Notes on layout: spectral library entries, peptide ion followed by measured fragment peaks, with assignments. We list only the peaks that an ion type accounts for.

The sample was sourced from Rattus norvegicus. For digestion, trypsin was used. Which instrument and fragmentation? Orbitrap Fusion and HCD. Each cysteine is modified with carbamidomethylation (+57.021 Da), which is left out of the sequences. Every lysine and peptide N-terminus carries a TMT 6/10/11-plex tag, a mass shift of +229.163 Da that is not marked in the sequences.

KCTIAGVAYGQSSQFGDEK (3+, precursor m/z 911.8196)
mz = 136.076 | i = 0.17 | ion = Y immonium
mz = 230.170 | i = 0.72 | ion = intact tag
mz = 374.234 | i = 0.10 | ion = b2++
mz = 376.276 | i = 0.25 | ion = y1+
mz = 424.758 | i = 0.44 | ion = b3++
mz = 481.299 | i = 0.28 | ion = b4++
mz = 487.307 | i = 0.07 | ion = y2-H2O+
mz = 505.319 | i = 0.35 | ion = y2+
mz = 516.818 | i = 0.43 | ion = b5++
mz = 545.328 | i = 1.00 | ion = b6++
mz = 559.434 | i = 0.08 | ion = a1+
mz = 587.428 | i = 0.14 | ion = b1+
mz = 594.863 | i = 0.32 | ion = b7++
mz = 620.347 | i = 0.08 | ion = y3+
mz = 630.382 | i = 0.29 | ion = b8++
mz = 677.367 | i = 0.27 | ion = y4+
mz = 820.513 | i = 0.08 | ion = a3+
mz = 824.436 | i = 0.21 | ion = y5+
mz = 848.506 | i = 0.13 | ion = b3+
mz = 933.595 | i = 0.08 | ion = a4+
mz = 935.466 | i = 0.07 | ion = y6-NH3+
mz = 961.590 | i = 0.08 | ion = b4+
mz = 1032.627 | i = 0.10 | ion = b5+
mz = 1089.649 | i = 0.26 | ion = b6+
mz = 1160.724 | i = 0.08 | ion = a7+
mz = 1188.717 | i = 0.09 | ion = b7+
mz = 1259.758 | i = 0.07 | ion = b8+
Probability: 99%

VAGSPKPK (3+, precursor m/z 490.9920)
mz = 230.170 | i = 1.00 | ion = intact tag
mz = 301.243 | i = 0.22 | ion = a1+
mz = 329.239 | i = 0.22 | ion = b1+
mz = 376.276 | i = 0.13 | ion = y1+
mz = 400.276 | i = 0.11 | ion = b2+
mz = 455.318 | i = 0.07 | ion = y2-H2O+
mz = 457.297 | i = 0.13 | ion = b3+
mz = 464.323 | i = 0.34 | ion = y4++
mz = 473.328 | i = 0.78 | ion = y2+
mz = 499.824 | i = 0.23 | ion = b6++
mz = 507.839 | i = 0.09 | ion = y5++
mz = 516.334 | i = 0.07 | ion = a4+
mz = 536.349 | i = 0.17 | ion = y6++
mz = 544.329 | i = 0.19 | ion = b4+
mz = 571.868 | i = 0.42 | ion = y7++
mz = 927.639 | i = 0.07 | ion = y4+
Probability: 99%

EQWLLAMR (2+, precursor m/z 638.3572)
mz = 158.093 | i = 0.10 | ion = y1-NH3+
mz = 159.092 | i = 0.13 | ion = W immonium
mz = 175.119 | i = 0.37 | ion = y1+
mz = 230.171 | i = 1.00 | ion = intact tag
mz = 289.134 | i = 0.08 | ion = y2-NH3+
mz = 331.219 | i = 0.09 | ion = a1+
mz = 359.214 | i = 0.15 | ion = b1+
mz = 487.273 | i = 0.24 | ion = b2+
mz = 645.359 | i = 0.09 | ion = a3+
mz = 673.353 | i = 0.35 | ion = b3+
mz = 786.438 | i = 0.35 | ion = b4+
mz = 789.446 | i = 0.11 | ion = y6+
mz = 899.521 | i = 0.25 | ion = b5+
mz = 917.505 | i = 0.16 | ion = y7+
mz = 970.559 | i = 0.18 | ion = b6+
Probability: 99%

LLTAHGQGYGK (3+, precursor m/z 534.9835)
mz = 136.076 | i = 0.07 | ion = Y immonium
mz = 195.088 | i = 0.08 | ion = int(HG)
mz = 230.170 | i = 0.39 | ion = intact tag
mz = 315.259 | i = 0.10 | ion = a1+
mz = 343.255 | i = 0.22 | ion = b1+
mz = 376.276 | i = 0.17 | ion = y1+
mz = 383.245 | i = 0.23 | ion = b5++
mz = 411.756 | i = 0.19 | ion = b6++
mz = 433.298 | i = 0.48 | ion = y2+
mz = 456.339 | i = 0.29 | ion = b2+
mz = 475.785 | i = 0.09 | ion = b7++
mz = 488.265 | i = 0.05 | ion = y7++
mz = 504.296 | i = 0.09 | ion = b8++
mz = 529.392 | i = 0.05 | ion = a3+
mz = 539.376 | i = 0.19 | ion = b3-H2O+
mz = 557.387 | i = 0.72 | ion = b3+
mz = 596.361 | i = 0.19 | ion = y3+
mz = 600.429 | i = 0.16 | ion = a4+
mz = 610.413 | i = 0.22 | ion = b4-H2O+
mz = 628.424 | i = 1.00 | ion = b4+
mz = 653.383 | i = 0.52 | ion = y4+
mz = 737.488 | i = 0.06 | ion = a5+
mz = 764.415 | i = 0.10 | ion = y5-NH3+
mz = 765.483 | i = 0.05 | ion = b5+
mz = 781.441 | i = 0.09 | ion = y5+
mz = 821.436 | i = 0.08 | ion = y6-NH3+
mz = 838.463 | i = 0.33 | ion = y6+
Probability: 99%

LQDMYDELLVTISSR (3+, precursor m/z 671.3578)
mz = 136.075 | i = 0.37 | ion = Y immonium
mz = 175.119 | i = 0.22 | ion = y1+
mz = 230.170 | i = 0.73 | ion = intact tag
mz = 245.077 | i = 0.30 | ion = int(DE)
mz = 279.097 | i = 0.16 | ion = int(YD)
mz = 332.156 | i = 0.20 | ion = y3-NH3+
mz = 343.254 | i = 0.27 | ion = b1+
mz = 349.183 | i = 0.20 | ion = y3+
mz = 462.267 | i = 0.25 | ion = y4+
mz = 471.313 | i = 0.13 | ion = b2+
mz = 563.315 | i = 0.69 | ion = y5+
mz = 586.341 | i = 1.00 | ion = b3+
mz = 662.383 | i = 0.80 | ion = y6+
mz = 717.381 | i = 0.67 | ion = b4+
mz = 775.467 | i = 0.43 | ion = y7+
mz = 852.450 | i = 0.10 | ion = a5+
mz = 880.443 | i = 0.20 | ion = b5+
mz = 995.471 | i = 0.69 | ion = b6+
mz = 1096.518 | i = 0.12 | ion = a7+
mz = 1124.513 | i = 0.76 | ion = b7+
mz = 1237.598 | i = 0.13 | ion = b8+
Probability: 99%

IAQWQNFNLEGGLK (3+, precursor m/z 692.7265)
mz = 120.081 | i = 0.35 | ion = F immonium
mz = 159.092 | i = 0.35 | ion = W immonium
mz = 230.170 | i = 0.53 | ion = intact tag
mz = 234.124 | i = 0.08 | ion = int(NF-CO)
mz = 262.118 | i = 0.10 | ion = int(NF)
mz = 315.259 | i = 0.12 | ion = a1+
mz = 343.254 | i = 0.20 | ion = b1+
mz = 376.276 | i = 0.54 | ion = y1+
mz = 414.292 | i = 0.33 | ion = b2+
mz = 489.360 | i = 0.12 | ion = y2+
mz = 514.355 | i = 0.11 | ion = a3+
mz = 542.350 | i = 1.00 | ion = b3+
mz = 546.381 | i = 0.20 | ion = y3+
mz = 603.403 | i = 0.74 | ion = y4+
mz = 700.434 | i = 0.15 | ion = a4+
mz = 728.429 | i = 0.30 | ion = b4+
mz = 732.445 | i = 0.36 | ion = y5+
mz = 845.528 | i = 0.14 | ion = y6+
mz = 856.487 | i = 0.31 | ion = b5+
mz = 959.571 | i = 0.10 | ion = y7+
mz = 970.530 | i = 0.30 | ion = b6+
Probability: 99%